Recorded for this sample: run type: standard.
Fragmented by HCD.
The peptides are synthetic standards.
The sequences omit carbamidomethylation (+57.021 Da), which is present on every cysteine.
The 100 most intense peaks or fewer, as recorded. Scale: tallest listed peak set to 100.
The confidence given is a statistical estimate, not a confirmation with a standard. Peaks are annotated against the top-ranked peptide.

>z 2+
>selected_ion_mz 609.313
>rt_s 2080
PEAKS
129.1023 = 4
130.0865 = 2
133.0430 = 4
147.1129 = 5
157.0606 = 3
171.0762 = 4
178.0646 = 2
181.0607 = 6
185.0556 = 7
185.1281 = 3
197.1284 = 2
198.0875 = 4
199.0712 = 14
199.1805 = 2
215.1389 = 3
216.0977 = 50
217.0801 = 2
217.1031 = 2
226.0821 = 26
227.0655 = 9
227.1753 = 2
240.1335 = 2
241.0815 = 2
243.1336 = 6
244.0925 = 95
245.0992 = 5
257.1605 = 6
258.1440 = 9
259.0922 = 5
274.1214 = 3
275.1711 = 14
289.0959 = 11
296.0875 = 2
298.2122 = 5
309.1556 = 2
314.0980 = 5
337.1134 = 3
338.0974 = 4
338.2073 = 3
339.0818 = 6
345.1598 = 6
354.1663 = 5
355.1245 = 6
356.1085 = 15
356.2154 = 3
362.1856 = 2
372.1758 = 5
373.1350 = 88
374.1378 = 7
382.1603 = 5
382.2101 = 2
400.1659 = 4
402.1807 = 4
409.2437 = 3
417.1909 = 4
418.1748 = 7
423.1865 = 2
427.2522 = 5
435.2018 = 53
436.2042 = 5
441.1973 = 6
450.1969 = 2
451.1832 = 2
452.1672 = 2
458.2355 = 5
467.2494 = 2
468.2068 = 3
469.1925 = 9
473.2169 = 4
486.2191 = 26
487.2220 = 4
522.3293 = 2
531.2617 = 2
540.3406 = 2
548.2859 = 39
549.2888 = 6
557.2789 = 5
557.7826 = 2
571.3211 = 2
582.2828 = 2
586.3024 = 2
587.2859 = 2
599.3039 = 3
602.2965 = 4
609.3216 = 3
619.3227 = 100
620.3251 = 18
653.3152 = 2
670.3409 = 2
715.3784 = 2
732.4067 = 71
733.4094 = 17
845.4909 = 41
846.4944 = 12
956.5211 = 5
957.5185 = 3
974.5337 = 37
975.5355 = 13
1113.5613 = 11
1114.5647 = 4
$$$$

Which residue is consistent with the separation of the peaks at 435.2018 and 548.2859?
Spacing 113.0841 -> leucine or isoleucine (L/I), residue mass 113.0841.

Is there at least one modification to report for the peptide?
Modifications to report: none.

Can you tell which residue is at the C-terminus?
The residue is lysine (K).

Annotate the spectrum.
y1 147.11, y2 275.17, y3 435.20, y4 548.29, y5 619.32, y6 732.41, y7 845.49, y8 974.53, b2 244.09, b3 373.14, b4 486.22, b5 599.30, b6 670.34, y1-H2O 129.10, y1-NH3 130.09, y2-H2O 257.16, y2-NH3 258.14, y3-H2O 417.19, y3-NH3 418.17, y4-NH3 531.26, y5-NH3 602.30, y6-NH3 715.38, y8-H2O 956.52, b2-H2O 226.08, b2-NH3 227.07, b3-H2O 355.12, b3-NH3 356.11, b4-H2O 468.21, b4-NH3 469.19, b6-NH3 653.32, a2 216.10, internal IA 185.13, internal LI-CO 199.18, internal EL-CO 215.14, internal LI 227.18, internal EE-H2O 241.08, internal EL 243.13, internal EE 259.09, internal LC 274.12, internal CQ 289.10, internal LIA 298.21, internal ELI-H2O 338.21, internal ALC 345.16, internal EEL-H2O 354.17, internal ELI 356.22, internal EEL 372.18, internal LCQ 402.18, internal ELIA 427.25, internal ALCQ 473.22, imm C(cam) 133.04, a2 iso1 217.10, b3 iso1 374.14, y3 iso1 436.20, b4 iso1 487.22, y4 iso1 549.29, y5 iso1 620.33, y6 iso1 733.41, y7 iso1 846.49, y8-H2O iso1 957.52, y8 iso1 975.54

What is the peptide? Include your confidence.
- NEELIALCQK, almost certain, 99%

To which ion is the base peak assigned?
m/z 619.3227: y5, the last 5 residues (ALCQK), charge 1+.